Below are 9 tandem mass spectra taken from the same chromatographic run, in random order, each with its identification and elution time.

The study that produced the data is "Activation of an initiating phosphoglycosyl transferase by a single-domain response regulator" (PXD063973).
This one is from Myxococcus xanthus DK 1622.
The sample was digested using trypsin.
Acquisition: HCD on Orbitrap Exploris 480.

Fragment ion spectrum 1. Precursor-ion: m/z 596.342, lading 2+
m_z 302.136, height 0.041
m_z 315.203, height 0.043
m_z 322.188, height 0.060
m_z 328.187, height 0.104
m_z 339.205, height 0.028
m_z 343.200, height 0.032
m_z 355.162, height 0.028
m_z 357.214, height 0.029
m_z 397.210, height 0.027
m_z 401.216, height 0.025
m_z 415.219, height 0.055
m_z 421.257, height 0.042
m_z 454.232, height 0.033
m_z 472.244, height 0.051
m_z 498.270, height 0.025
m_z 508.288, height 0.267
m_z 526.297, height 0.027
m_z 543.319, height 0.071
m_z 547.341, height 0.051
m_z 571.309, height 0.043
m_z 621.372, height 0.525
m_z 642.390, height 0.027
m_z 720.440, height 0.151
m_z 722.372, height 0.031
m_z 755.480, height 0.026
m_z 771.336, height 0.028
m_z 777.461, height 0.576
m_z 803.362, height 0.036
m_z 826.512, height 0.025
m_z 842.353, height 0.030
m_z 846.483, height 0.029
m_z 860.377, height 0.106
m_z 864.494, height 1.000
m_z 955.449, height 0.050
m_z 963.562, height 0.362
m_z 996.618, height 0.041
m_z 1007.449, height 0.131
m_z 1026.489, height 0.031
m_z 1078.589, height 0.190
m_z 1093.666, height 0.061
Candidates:
* LDVSGVLSVFR (99%)
Annotated peaks: 864.49 is y8; 777.46 is y7; 621.37 is y5; 963.56 is y9; 508.29 is y4; 1078.59 is y10; 720.44 is y6; 328.19 is b3; 322.19 is y2; 415.22 is b4; 472.24 is b5; 571.31 is b6; 421.26 is y3; 302.14 is internal-DVS; 454.23 is b5-H2O; 343.20 is internal-VSGV; 846.48 is y8-H2O; 357.21 is internal-SGVL; 397.21 is b4-H2O
Elution time: 37.2 minutes

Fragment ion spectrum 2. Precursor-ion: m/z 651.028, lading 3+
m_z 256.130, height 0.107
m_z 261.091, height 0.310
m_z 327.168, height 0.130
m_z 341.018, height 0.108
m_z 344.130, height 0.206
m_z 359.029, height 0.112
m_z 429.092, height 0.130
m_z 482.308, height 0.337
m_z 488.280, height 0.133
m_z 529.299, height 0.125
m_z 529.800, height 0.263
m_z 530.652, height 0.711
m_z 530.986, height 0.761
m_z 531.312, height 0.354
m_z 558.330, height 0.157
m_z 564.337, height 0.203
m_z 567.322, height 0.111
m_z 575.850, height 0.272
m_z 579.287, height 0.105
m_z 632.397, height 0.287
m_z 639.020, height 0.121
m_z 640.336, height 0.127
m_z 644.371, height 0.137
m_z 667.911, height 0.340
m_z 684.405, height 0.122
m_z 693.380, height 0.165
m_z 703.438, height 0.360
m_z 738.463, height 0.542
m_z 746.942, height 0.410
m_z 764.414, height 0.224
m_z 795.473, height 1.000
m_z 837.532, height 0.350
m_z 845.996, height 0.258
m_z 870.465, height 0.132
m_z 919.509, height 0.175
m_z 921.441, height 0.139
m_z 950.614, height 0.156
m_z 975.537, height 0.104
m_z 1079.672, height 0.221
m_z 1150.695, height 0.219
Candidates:
* EMTPSAALAEIVGAKPLPR (99%)
Annotated peaks: 795.47 is y16^2; 530.99 is y16^3 13C; 530.65 is y16^3; 738.46 is y7; 746.94 is y15^2; 703.44 is y14^2; 837.53 is y8; 667.91 is y13^2; 482.31 is y4; 261.09 is b2; 632.40 is y12^2; 575.85 is y11^2; 846.00 is y17^2; 1150.70 is y11; 344.13 is b3-H2O; 564.34 is y17^3; 950.61 is y9; 327.17 is internal-PSAA; 256.13 is internal-PSA
Elution time: 34.9 minutes

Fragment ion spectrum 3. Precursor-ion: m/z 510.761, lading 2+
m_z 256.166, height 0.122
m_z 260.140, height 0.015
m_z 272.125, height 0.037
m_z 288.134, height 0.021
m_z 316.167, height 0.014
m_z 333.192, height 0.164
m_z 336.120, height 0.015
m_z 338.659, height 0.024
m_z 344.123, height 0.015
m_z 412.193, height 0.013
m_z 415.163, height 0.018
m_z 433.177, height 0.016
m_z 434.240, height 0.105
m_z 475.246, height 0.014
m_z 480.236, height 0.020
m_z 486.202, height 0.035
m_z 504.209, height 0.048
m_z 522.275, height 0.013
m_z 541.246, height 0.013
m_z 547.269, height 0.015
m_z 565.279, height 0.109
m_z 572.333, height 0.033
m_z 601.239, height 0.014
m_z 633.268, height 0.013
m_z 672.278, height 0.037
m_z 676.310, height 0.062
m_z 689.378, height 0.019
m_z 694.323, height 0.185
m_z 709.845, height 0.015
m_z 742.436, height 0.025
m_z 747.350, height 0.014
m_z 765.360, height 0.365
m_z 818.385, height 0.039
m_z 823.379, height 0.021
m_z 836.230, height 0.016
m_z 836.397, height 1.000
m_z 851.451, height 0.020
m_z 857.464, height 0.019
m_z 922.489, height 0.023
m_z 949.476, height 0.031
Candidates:
* ALAAEMTWK (99%)
Annotated peaks: 836.40 is y7; 765.36 is y6; 694.32 is y5; 333.19 is y2; 256.17 is b3; 565.28 is y4; 434.24 is y3; 676.31 is y5-H2O; 818.39 is y7-H2O; 272.13 is internal-AAE; 949.48 is y8; 338.66 is y5-H2O^2; 288.13 is internal-TW; 433.18 is internal-AEMT; 547.27 is y4-H2O; 260.14 is internal-TW-CO; 747.35 is y6-H2O; 475.25 is y8^2; 316.17 is y2-NH3
Elution time: 22.9 minutes

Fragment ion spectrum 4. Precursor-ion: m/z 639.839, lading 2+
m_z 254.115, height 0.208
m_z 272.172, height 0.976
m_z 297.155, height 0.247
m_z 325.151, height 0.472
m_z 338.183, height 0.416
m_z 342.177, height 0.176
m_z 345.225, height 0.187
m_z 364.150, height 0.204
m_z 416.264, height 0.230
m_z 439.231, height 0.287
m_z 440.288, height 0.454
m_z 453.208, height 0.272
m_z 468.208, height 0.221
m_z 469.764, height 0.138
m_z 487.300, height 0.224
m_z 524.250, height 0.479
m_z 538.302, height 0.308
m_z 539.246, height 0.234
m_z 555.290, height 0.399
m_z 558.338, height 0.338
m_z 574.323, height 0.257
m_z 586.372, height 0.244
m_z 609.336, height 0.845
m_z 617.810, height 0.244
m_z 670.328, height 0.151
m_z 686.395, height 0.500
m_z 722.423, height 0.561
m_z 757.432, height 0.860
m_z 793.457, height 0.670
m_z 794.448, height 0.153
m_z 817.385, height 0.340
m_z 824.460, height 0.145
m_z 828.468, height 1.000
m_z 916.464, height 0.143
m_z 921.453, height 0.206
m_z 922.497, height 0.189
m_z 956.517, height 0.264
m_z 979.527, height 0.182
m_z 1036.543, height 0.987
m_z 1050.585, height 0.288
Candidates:
* ELGGEAIAVYTR (99%)
Annotated peaks: 1036.54 is y10; 609.34 is y5; 793.46 is y7; 722.42 is y6; 538.30 is y4; 439.23 is y3; 539.25 is b6-H2O; 468.21 is b5-H2O; 922.50 is y8; 979.53 is y9
Elution time: 23.3 minutes

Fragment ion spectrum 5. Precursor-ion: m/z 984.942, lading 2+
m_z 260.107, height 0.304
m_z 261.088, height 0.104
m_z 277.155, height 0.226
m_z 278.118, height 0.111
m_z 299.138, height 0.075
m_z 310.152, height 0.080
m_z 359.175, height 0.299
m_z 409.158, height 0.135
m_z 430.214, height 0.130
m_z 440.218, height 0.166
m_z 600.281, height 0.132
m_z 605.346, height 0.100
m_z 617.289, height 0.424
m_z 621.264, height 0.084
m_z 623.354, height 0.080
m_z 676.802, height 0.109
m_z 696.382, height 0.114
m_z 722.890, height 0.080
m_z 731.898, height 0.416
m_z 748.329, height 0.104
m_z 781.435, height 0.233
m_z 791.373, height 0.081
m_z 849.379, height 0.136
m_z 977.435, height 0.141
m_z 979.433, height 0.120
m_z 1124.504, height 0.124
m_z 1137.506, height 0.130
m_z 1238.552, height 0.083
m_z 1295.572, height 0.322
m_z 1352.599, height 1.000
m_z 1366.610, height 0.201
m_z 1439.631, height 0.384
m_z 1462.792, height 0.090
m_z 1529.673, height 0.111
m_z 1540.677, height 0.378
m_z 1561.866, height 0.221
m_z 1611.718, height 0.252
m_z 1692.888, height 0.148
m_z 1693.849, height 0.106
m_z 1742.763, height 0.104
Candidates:
* YLYYAGTGTGMGIADEMR (99%)
Annotated peaks: 1295.57 is y13; 277.16 is b2; 1366.61 is y14; 440.22 is b3; 1137.51 is y11; 979.43 is y9; 1529.67 is y15; 621.26 is y5; 1238.55 is y12; 791.37 is y7
Elution time: 28.8 minutes

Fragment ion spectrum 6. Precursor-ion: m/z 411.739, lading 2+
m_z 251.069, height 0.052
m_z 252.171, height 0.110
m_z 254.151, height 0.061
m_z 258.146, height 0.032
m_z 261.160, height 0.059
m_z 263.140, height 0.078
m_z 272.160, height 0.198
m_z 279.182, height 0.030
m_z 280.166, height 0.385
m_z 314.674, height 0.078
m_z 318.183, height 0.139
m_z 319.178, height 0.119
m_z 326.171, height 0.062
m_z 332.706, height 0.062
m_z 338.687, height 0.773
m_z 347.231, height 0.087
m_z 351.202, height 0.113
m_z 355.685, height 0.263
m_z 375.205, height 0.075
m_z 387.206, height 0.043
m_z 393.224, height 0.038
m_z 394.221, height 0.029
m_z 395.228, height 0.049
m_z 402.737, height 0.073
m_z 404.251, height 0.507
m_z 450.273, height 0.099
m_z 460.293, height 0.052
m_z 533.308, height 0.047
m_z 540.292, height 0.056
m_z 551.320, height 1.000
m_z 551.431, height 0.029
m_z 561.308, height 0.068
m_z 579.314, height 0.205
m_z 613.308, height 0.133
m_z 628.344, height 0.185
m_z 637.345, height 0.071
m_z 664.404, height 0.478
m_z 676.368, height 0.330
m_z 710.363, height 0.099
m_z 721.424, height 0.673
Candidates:
* TGLFGISK (99%)
Annotated peaks: 551.32 is y5; 721.42 is y7; 404.25 is y4; 664.40 is y6; 676.37 is b7; 272.16 is b3; 318.18 is internal-GLF; 347.23 is y3; 375.21 is internal-GLFG; 402.74 is parent-H2O^2; 332.71 is y6^2; 254.15 is b3-H2O; 261.16 is internal-LF; 533.31 is y5-H2O; 258.15 is internal-GIS
Elution time: 24.0 minutes

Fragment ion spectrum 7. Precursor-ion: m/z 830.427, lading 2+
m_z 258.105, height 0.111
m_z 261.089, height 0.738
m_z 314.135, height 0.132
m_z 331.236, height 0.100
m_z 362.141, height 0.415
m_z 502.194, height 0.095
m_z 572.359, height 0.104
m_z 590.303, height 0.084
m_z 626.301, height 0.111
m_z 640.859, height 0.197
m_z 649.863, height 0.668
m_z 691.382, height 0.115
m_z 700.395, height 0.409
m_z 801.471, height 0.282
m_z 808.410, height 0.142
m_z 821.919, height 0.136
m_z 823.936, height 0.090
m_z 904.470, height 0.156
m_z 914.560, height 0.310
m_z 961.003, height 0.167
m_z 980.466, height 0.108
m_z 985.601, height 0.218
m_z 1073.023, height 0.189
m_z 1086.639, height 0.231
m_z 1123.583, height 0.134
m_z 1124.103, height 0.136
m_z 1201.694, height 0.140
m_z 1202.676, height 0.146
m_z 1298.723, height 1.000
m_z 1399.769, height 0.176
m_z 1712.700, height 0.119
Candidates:
* METPDTALEDLLLAK (99%)
Annotated peaks: 1298.72 is y12; 261.09 is b2; 649.86 is y12^2; 362.14 is b3; 700.40 is y13^2; 914.56 is y8; 801.47 is y7; 1086.64 is y10; 985.60 is y9; 640.86 is y12-H2O^2; 1399.77 is y13; 821.92 is parent-NH3^2; 314.14 is internal-TPD; 691.38 is y13-H2O^2; 331.24 is y3
Elution time: 38.4 minutes

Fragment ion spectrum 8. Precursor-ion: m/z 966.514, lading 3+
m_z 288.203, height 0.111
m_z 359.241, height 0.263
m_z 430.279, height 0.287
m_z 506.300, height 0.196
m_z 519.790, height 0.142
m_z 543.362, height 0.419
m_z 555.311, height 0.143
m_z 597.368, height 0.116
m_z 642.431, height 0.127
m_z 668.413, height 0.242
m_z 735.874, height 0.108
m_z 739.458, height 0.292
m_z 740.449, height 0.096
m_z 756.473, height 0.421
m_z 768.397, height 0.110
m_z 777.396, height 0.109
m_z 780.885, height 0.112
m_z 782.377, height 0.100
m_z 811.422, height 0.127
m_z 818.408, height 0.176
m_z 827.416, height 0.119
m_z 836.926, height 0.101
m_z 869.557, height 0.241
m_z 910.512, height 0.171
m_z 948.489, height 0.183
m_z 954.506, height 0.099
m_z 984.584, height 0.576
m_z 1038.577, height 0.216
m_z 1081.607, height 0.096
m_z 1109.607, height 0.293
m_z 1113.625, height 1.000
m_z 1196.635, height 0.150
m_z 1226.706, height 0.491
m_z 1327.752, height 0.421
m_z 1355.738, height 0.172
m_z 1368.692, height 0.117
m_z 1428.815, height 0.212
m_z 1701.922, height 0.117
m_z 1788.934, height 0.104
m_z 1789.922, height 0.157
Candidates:
* LLRDVAAGNQASGDTTTLEDLNVLAALR (99%)
Annotated peaks: 1113.63 is y10; 984.58 is y9; 1226.71 is y11; 1327.75 is y12; 756.47 is y7; 543.36 is y5; 1109.61 is b11; 739.46 is b7; 430.28 is y4; 359.24 is y3; 668.41 is b6; 869.56 is y8; 1038.58 is b10; 1428.82 is y13; 948.49 is b19-H2O^2; 910.51 is b9; 1196.64 is b12; 555.31 is b11^2; 519.79 is b10^2; 642.43 is y6; 827.42 is b17-H2O^2; 1368.69 is b14; 1701.92 is y16; 597.37 is b5; 288.20 is y2; 1788.93 is y17; 1081.61 is a11
Elution time: 35.8 minutes

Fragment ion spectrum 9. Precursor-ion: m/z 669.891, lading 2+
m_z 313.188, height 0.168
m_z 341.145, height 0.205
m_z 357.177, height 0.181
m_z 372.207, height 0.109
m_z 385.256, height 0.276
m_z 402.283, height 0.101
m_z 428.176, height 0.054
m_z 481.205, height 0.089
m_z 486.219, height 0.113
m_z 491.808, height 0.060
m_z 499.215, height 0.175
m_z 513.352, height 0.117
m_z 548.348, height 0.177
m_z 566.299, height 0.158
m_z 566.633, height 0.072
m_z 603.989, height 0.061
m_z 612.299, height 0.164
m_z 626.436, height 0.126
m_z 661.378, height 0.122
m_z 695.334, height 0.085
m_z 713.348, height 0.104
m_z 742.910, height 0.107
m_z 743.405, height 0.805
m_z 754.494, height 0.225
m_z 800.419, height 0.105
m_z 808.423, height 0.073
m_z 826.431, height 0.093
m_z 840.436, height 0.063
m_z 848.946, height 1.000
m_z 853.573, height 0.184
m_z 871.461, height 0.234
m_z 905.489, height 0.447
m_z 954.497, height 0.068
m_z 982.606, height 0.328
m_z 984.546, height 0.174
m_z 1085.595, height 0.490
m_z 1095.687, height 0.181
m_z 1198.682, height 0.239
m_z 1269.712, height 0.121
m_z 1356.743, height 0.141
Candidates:
* NEIEVQLKPLR (99%)
Annotated peaks: 982.61 is y8; 385.26 is y3; 754.49 is y6; 1095.69 is y9; 357.18 is b3; 548.35 is y9^2; 626.44 is y5; 661.38 is parent-NH3^2; 513.35 is y4; 486.22 is b4; 713.35 is b6; 826.43 is b7; 695.33 is b6-H2O; 808.42 is b7-H2O; 491.81 is y8^2
Apparently also in the isolation window: AQLPDQSAITLQPEDKVR [z=3] - 313.19 is b3; 402.28 is y3; 743.41 is y6; 871.46 is y7; 984.55 is y8; 1085.60 is y9; 1198.68 is y10; 1269.71 is y11; 1356.74 is y12
Elution time: 21.9 minutes